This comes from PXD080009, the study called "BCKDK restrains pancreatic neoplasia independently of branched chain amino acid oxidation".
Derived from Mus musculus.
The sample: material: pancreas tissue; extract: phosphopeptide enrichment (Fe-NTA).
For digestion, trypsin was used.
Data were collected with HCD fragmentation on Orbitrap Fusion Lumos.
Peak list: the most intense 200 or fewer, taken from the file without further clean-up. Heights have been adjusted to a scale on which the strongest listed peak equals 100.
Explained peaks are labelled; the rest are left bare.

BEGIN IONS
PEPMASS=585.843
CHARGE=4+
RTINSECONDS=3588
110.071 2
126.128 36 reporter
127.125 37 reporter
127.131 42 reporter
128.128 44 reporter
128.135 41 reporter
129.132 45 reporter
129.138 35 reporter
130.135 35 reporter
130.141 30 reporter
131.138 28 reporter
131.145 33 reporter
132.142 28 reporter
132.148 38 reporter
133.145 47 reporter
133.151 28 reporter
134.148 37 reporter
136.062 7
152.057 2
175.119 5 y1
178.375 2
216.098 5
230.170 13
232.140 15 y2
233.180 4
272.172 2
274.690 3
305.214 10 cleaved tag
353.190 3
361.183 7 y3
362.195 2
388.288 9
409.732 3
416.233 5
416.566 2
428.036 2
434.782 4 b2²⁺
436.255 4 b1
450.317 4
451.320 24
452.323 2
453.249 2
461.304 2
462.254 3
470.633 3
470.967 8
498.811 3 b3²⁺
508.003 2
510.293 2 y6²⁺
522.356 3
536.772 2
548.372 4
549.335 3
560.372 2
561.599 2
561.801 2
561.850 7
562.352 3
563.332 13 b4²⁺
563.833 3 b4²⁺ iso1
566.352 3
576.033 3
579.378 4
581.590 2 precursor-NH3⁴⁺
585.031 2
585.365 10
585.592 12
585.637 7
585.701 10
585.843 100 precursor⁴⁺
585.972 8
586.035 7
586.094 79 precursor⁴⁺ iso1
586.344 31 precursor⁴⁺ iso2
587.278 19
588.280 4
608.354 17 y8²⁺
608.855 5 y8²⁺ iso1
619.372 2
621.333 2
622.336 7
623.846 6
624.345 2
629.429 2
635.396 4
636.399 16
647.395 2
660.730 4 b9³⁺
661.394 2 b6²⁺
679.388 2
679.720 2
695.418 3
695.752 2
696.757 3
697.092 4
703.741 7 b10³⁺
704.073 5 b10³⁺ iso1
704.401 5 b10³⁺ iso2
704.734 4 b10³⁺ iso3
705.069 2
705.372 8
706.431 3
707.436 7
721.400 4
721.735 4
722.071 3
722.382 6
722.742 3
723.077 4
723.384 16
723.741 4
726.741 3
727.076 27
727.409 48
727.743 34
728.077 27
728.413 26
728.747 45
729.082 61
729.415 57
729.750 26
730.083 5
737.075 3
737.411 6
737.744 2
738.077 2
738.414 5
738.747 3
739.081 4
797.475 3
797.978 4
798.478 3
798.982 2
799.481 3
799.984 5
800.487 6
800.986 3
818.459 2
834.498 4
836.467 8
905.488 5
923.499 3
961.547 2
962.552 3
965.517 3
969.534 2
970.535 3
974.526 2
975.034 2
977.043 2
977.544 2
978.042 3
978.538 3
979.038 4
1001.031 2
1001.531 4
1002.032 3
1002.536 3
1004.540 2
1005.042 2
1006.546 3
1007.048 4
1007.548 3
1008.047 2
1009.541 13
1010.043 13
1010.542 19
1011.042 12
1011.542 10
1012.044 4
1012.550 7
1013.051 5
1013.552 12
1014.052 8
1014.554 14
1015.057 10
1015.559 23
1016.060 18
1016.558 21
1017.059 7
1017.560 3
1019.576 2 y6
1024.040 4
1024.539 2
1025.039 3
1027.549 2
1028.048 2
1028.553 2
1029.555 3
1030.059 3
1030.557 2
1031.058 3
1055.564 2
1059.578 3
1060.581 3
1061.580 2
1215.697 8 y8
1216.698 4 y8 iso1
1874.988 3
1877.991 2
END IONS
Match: (+304.21)-MK(+304.21)QEPVK(+304.21)PEEGR (confidence 0.90)
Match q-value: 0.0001
Protein's organism: Mus musculus
Neutral mass: 2339.343 Da
Looks chimeric with: (+304.21)-TSETLSQAGQK(+304.21) (3+), giving 451.320 y1, 579.378 y2, 622.336 b3, 636.399 y3, 707.436 y4, 723.384 b4, 836.467 b5, 923.499 b6